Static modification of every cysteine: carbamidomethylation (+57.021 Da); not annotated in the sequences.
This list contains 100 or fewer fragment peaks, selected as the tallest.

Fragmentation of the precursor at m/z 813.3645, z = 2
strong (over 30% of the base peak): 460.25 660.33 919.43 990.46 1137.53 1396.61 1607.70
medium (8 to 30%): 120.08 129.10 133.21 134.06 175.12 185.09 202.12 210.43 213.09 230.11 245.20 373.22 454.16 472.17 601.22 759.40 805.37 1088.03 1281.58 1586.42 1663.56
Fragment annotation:
175.12 → y1
373.22 → y3
460.25 → y4
660.33 → y6
759.40 → y7
919.43 → y8
990.46 → y9
1137.53 → y10
1281.58 → y12
1396.61 → y13
230.11 → b2
213.09 → b2-NH3
472.17 → b5-NH3
202.12 → a2
185.09 → internal SP
120.08 → immonium F
Top hit: QTDGSFACVAESPTR
Match probability: 0.99
Molecular formula: C66H104N20O26S
Theoretical neutral mass: 1624.7151 Da
Precursor mass error: -0.4 ppm
Bonds covered: 10 of 14
Stretches of unproven order: Q1-T2, G4-S5, A10-E11, P13-T14

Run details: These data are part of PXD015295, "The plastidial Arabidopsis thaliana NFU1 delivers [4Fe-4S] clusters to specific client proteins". The sample was taken from Arabidopsis thaliana. Experimental condition: material: seedlings; time: 14 days; extract: anti-GFP co-immunoprecipitate. Digested with trypsin. The data come from Q Exactive. The peak lists were processed by MaxQuant, which moves fragments of known charge to their 1+ m/z.